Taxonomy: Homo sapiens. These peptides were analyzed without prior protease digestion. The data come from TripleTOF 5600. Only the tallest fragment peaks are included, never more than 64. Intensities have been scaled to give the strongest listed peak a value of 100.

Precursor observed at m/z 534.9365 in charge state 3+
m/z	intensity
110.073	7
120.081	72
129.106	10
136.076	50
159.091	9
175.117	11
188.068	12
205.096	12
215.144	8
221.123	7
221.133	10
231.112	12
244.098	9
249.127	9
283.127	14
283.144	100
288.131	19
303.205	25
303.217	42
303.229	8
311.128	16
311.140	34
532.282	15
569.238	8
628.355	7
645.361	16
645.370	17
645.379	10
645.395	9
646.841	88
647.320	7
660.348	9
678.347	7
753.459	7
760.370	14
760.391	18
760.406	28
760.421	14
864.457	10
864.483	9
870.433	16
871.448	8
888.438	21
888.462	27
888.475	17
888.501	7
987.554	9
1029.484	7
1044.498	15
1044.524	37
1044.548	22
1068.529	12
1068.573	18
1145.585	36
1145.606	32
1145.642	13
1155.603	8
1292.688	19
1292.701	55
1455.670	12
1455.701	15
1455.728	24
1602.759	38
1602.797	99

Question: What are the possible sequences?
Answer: FYFTGVQDINDKR [99%]

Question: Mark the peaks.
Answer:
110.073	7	n/a
120.081	72	immonium F
129.106	10	n/a
136.076	50	immonium Y
159.091	9	n/a
175.117	11	y1
188.068	12	n/a
205.096	12	n/a
215.144	8	n/a
221.123	7	n/a
221.133	10	int FT-28
231.112	12	int FT-18
244.098	9	int QD
249.127	9	int FT
283.127	14	n/a
283.144	100	a2
288.131	19	n/a
303.205	25	n/a
303.217	42	y2
303.229	8	n/a
311.128	16	n/a
311.140	34	b2
532.282	15	y4
569.238	8	n/a
628.355	7	y5-17
645.361	16	n/a
645.370	17	y5
645.379	10	n/a
645.395	9	n/a
646.841	88	y11(2+)
647.320	7	n/a
660.348	9	n/a
678.347	7	n/a
753.459	7	n/a
760.370	14	n/a
760.391	18	y6
760.406	28	n/a
760.421	14	n/a
864.457	10	n/a
864.483	9	n/a
870.433	16	y7-18
871.448	8	y7-17
888.438	21	n/a
888.462	27	y7
888.475	17	n/a
888.501	7	n/a
987.554	9	y8
1029.484	7	n/a
1044.498	15	n/a
1044.524	37	n/a
1044.548	22	y9
1068.529	12	n/a
1068.573	18	n/a
1145.585	36	y10
1145.606	32	n/a
1145.642	13	n/a
1155.603	8	n/a
1292.688	19	y11
1292.701	55	n/a
1455.670	12	n/a
1455.701	15	n/a
1455.728	24	y12
1602.759	38	n/a
1602.797	99	p